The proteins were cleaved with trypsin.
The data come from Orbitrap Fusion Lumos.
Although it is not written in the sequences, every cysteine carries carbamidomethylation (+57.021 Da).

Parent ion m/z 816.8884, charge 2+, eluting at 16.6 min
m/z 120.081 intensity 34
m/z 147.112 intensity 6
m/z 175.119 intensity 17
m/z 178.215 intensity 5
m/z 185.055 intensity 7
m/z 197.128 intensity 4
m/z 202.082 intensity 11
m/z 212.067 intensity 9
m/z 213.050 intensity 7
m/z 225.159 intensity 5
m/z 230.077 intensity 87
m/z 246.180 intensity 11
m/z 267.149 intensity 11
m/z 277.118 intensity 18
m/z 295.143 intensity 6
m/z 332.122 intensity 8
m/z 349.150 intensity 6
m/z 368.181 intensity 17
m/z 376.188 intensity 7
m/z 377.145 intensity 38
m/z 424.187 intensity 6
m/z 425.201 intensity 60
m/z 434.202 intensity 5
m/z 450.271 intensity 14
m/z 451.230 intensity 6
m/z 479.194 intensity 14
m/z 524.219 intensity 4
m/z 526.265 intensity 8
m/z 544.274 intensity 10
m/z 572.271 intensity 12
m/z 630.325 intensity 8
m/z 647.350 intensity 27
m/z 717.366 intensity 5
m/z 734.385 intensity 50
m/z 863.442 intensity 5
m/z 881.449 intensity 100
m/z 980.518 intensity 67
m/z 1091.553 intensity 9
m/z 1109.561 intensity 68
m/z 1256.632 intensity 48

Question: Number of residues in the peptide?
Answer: 13 residues long.

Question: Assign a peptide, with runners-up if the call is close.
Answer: DNFFEVFSPVFER
Assignment confidence: firm, 99%

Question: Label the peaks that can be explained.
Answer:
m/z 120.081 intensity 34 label F immonium
m/z 147.112 intensity 6 label n/a
m/z 175.119 intensity 17 label y1
m/z 178.215 intensity 5 label n/a
m/z 185.055 intensity 7 label n/a
m/z 197.128 intensity 4 label PV internal
m/z 202.082 intensity 11 label a2
m/z 212.067 intensity 9 label b2-H2O
m/z 213.050 intensity 7 label b2-NH3
m/z 225.159 intensity 5 label n/a
m/z 230.077 intensity 87 label b2
m/z 246.180 intensity 11 label n/a
m/z 267.149 intensity 11 label FF-CO internal
m/z 277.118 intensity 18 label FE internal
m/z 295.143 intensity 6 label FF internal
m/z 332.122 intensity 8 label n/a
m/z 349.150 intensity 6 label a3
m/z 368.181 intensity 17 label n/a
m/z 376.188 intensity 7 label FEV internal
m/z 377.145 intensity 38 label b3
m/z 424.187 intensity 6 label FFE internal
m/z 425.201 intensity 60 label n/a
m/z 434.202 intensity 5 label y3-NH3
m/z 450.271 intensity 14 label n/a
m/z 451.230 intensity 6 label y3
m/z 479.194 intensity 14 label n/a
m/z 524.219 intensity 4 label n/a
m/z 526.265 intensity 8 label n/a
m/z 544.274 intensity 10 label n/a
m/z 572.271 intensity 12 label n/a
m/z 630.325 intensity 8 label y5-NH3
m/z 647.350 intensity 27 label y5
m/z 717.366 intensity 5 label n/a
m/z 734.385 intensity 50 label y6
m/z 863.442 intensity 5 label y7-H2O
m/z 881.449 intensity 100 label y7
m/z 980.518 intensity 67 label y8
m/z 1091.553 intensity 9 label y9-H2O
m/z 1109.561 intensity 68 label y9
m/z 1256.632 intensity 48 label y10

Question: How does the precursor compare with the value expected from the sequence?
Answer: m/z (calc) = 816.8883; error = +0.1 ppm.

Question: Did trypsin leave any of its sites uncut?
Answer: There are none.

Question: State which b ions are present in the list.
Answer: b2 and b3.

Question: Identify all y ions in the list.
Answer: y1, y3, y5, y6, y7, y8, y9 and y10.